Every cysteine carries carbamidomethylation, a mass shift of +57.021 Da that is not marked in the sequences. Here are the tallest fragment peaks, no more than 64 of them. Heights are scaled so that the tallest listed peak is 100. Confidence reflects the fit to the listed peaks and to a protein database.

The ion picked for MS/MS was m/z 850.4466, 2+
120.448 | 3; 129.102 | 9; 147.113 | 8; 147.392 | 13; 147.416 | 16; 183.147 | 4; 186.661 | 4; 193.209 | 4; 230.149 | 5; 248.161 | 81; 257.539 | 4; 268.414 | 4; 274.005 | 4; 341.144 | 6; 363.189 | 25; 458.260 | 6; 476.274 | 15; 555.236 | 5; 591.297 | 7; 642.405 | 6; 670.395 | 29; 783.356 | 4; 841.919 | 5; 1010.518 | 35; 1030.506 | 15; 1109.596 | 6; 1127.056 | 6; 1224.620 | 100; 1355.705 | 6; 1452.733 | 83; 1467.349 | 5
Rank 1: ALRDTLPNEVDLN(deam)TK (firm)
Modified residues: deamidation on N13
Chemical formula: C72H122N20O27
Calculated monoisotopic mass: 1698.8788 Da
Explained intensity: 82%
Backbone bonds with an ion: 7 of 14
Neutral mass: 1698.879 Da
Residues whose order the peaks leave open: A1-L6, P7-E9
Marked peaks:
1224.620	b11
1452.733	b13
248.161	y2
1010.518	b9
670.395	b6
363.189	y3
476.274	y4
1030.506	y9
129.102	y1-H2O
147.113	y1
591.297	y5
1109.596	b10
341.144	int PNE
458.260	y4-H2O
230.149	y2-H2O

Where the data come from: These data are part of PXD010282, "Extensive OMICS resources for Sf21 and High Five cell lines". Species in the dataset: Spodoptera frugiperda and Trichoplusia ni. Experimental condition: strain: High Five; material: cells; extract: tryptic peptides, high pH reversed-phase prefractionated; method: MaxQuant Andromeda peak list, HCD FTMS. Peptides were produced with trypsin as the protease. Where isotope peaks gave a fragment's charge, it was converted to its singly charged m/z.